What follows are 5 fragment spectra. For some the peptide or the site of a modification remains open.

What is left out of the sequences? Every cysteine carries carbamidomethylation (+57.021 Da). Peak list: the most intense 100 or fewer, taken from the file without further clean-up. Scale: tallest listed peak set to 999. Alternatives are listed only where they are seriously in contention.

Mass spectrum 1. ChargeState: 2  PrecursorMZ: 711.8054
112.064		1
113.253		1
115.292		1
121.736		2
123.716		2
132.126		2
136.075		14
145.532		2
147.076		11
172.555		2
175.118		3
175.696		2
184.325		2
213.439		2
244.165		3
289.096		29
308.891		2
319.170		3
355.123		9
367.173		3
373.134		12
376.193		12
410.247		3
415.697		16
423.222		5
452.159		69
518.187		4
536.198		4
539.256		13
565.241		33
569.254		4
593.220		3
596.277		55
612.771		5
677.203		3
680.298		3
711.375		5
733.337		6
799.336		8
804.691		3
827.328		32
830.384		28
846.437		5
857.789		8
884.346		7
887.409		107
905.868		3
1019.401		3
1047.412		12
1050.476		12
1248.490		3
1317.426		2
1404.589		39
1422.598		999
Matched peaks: 136.075: Imm-Y; 175.118: y1; 319.170: y3; 355.123: b4-H2O; 367.173: y7++; 373.134: b4; 376.193: y4; 415.697: y8++; 518.187: b5-H2O; 536.198: b5; 539.256: y5; 569.254: y11++; 593.220: b6; 596.277: y6; 612.771: y12++; 733.337: y7; 799.336: a8; 827.328: b8; 830.384: y8; 884.346: b9; 887.409: y9; 1047.412: b10; 1050.476: y10; 1248.490: b13; 1422.598: precursor
Shortlist:
1. [-17.0265]-QSSSYGPHGYGSGR (high, 90%)
Calculated mass: 1421.5960 Da
Explained intensity: 85%
From protein: Hornerin (HRNR, Q86YZ3)
Residues: 554-567
Order not fixed by the main ion series: Q1-S2, S12-G13

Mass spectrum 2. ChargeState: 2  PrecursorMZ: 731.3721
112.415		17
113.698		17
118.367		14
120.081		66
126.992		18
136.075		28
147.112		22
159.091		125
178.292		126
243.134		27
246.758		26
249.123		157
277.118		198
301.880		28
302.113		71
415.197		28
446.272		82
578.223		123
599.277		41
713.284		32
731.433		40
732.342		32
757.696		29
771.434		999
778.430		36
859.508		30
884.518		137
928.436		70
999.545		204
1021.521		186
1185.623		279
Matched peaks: 120.081: Imm-F; 159.091: Imm-W; 249.123: a2; 277.118: b2; 302.113: int WD; 415.197: int WDL; 446.272: y4; 578.223: b4; 771.434: y7; 884.518: y8; 999.545: y9; 1185.623: y10
Shortlist:
1. FEWDLPLDGTLR (high, 90%)
Calculated mass: 1460.7300 Da
Explained intensity: 75%
From protein: Extended synaptotagmin-1 (Esyt1, Q3U7R1)
Residues: 1029-1040
Order not fixed by the main ion series: F1-E2, P6-D8, G9-R12

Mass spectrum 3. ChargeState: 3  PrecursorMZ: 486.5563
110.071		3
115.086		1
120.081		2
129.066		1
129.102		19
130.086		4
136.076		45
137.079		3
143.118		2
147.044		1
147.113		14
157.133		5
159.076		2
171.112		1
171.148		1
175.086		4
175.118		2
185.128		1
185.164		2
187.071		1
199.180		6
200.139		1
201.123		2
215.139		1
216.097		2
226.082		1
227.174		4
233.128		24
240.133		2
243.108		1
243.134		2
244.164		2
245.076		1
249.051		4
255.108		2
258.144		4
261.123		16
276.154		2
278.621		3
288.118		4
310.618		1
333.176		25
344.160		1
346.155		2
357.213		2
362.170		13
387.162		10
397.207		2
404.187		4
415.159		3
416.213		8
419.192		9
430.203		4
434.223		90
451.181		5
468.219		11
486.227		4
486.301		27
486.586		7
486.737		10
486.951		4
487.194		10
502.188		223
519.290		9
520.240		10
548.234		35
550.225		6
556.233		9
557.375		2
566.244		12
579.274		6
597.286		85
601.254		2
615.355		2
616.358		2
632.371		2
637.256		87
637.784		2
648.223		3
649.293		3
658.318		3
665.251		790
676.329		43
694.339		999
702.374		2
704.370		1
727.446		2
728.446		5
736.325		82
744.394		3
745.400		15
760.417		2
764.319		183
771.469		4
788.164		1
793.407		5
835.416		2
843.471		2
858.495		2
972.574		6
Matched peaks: 129.102: y1-H2O; 130.086: y1-NH3; 136.076: Imm-Y; 137.079: Imm-Y M+1; 147.113: y1; 159.076: int TG; 187.071: int GE; 233.128: int PY-CO; 255.108: b2-NH3; 258.144: y2-H2O; 261.123: int PY; 276.154: y2; 288.118: int TGE; 333.176: y3; 344.160: int PYT-H2O; 362.170: int PYT; 387.162: b3; 397.207: y7++; 416.213: y4-H2O; 419.192: int PYTG; 434.223: y4; 451.181: int YTGE; 502.188: b4; 548.234: int PYTGE; 550.225: int RDDY; 579.274: y5-H2O; 597.286: y5; 637.256: a5; 648.223: b5-NH3; 665.251: b5; 676.329: y6-H2O; 694.339: y6; 736.325: a6; 764.319: b6; 793.407: y7
Shortlist:
1. DRDDYVPYTGEK (very high, 99%)
Calculated mass: 1456.6470 Da
Explained intensity: 92%
From protein: Tropomodulin-3 (Tmod3, Q9JHJ0)
Residues: 82-93
Order not fixed by the main ion series: D1-D3

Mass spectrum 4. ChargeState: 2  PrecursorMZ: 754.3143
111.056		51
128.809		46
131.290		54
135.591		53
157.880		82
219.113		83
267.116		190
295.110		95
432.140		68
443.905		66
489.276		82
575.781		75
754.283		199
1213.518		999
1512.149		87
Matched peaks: 432.140: b3; 489.276: y5
Shortlist:
1. [+42.0106]-MEEEAEEESGLGR (low, 60%)
2. another sequence or form (low, 40%)

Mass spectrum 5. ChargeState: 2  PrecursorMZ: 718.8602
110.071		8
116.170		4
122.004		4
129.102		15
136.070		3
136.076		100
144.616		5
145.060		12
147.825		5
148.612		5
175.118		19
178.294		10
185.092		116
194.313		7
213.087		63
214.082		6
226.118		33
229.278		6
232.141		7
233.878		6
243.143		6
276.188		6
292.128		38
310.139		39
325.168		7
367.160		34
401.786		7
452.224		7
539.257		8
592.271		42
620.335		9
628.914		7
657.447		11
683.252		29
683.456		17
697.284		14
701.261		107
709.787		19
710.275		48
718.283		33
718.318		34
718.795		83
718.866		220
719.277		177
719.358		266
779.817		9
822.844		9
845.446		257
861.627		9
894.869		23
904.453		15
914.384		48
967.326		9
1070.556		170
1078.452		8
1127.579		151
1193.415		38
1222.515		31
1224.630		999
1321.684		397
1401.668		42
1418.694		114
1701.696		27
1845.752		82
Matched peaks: 175.118: y1; 185.092: a2; 213.087: b2; 226.118: int PQ; 292.128: b3-H2O; 310.139: b3; 367.160: b4; 592.271: b6; 620.335: y6; 845.446: y8; 1070.556: y10; 1127.579: y11; 1224.630: y12; 1321.684: y13
Shortlist:
1. DPPGPQPQASSSIR (high, 90%)
Calculated mass: 1435.7056 Da
Explained intensity: 57%
From protein: Pro-interleukin-16 (Il16, O54824)
Residues: 821-834
Order not fixed by the main ion series: P5-Q6, P7-Q8, A9-I13

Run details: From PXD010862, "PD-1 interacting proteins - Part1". The analysed material came from Mus musculus. Protease for the digest: trypsin. MS/MS acquired on Orbitrap Fusion Lumos. Charge deconvolution was applied to those fragments whose charge was readable.